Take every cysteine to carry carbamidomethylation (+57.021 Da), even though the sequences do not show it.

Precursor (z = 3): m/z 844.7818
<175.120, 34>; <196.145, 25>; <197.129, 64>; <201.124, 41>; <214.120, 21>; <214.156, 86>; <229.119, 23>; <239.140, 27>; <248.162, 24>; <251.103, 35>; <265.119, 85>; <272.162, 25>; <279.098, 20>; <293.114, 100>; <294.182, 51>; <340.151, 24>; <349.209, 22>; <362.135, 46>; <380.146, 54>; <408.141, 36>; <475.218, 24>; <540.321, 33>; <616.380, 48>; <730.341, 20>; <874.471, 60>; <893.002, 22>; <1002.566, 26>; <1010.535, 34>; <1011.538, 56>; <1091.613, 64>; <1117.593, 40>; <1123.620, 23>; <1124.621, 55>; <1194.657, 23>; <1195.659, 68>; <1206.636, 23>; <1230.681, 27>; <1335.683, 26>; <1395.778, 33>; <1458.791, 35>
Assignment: QIDYEVVNIDLIDKPEWLTTK (prob. 0.90)
PTMs: none; Formula: C116H182N26O37; Intensity explained: 27%; Stretches of unproven order: Q1-V6, V7-I9, D10-L11, P15-L18, T20-K21
Labelled peaks: 214.156 -> a2+, 874.471 -> y7+, 1117.593 -> y9+, 408.141 -> DYE internal, 1458.791 -> y12+, 1230.681 -> y10+, 1002.566 -> y8+, 248.162 -> y2+, 340.151 -> b3-NH3+, 893.002 -> y15++, 349.209 -> y3+, 730.341 -> b6-H2O+
Likely also present: YESLALNQDIFVFK/2 at m/z 843.94, with 293.114 -> b2+, 294.182 -> y2+, 380.146 -> b3+, 540.321 -> y4+, 1010.535 -> y8+, 1123.620 -> y9+, 1194.657 -> y10+

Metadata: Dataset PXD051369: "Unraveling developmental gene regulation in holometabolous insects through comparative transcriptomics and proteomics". Sample from Bombyx mori. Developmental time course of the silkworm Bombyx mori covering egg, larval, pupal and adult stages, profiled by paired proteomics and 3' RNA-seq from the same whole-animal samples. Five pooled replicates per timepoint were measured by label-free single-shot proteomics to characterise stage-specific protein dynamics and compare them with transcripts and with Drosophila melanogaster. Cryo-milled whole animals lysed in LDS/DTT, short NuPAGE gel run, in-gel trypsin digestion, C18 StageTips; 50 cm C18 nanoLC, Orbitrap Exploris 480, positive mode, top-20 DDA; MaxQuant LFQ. Conditions of this sample: material: whole animal; time: pupa, day 3 post-pupation; stage: pupa. Enzymatic digestion was performed using trypsin. Fragmentation by HCD; spectra measured on Orbitrap Exploris 480.